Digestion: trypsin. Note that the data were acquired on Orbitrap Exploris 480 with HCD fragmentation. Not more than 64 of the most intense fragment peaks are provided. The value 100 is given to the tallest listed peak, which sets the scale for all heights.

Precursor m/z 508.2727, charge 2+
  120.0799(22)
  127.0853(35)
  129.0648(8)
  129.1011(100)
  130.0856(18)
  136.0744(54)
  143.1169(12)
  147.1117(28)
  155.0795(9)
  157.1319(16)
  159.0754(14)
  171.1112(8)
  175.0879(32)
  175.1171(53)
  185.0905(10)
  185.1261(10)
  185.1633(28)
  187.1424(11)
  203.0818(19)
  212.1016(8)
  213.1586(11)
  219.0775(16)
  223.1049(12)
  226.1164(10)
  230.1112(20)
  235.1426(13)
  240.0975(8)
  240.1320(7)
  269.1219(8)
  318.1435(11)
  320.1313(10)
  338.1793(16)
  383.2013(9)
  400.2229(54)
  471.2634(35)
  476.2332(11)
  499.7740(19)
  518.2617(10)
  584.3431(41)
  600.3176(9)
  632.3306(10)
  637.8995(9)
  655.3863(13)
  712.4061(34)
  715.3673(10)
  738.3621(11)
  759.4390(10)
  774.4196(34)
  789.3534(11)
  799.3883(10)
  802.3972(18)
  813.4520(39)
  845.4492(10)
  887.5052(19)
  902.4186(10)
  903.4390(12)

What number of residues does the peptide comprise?
Number of residues: 11.

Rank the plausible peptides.
AMTGALAPAGR, almost certain

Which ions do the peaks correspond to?
a2 175.0879
y1 175.1171
b2 203.0818
int(TGA-H2O) 212.1016
int(PAG) 226.1164
int(TGA) 230.1112
int(APA) 240.1320
y4-NH3 383.2013
y4 400.2229
y5 471.2634
y6 584.3431
y7 655.3863
y8 712.4061
y9 813.4520

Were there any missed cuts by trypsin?
None were missed.

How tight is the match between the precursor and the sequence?
+2.8 ppm, based on a calculated m/z of 508.2713.

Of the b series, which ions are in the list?
b2.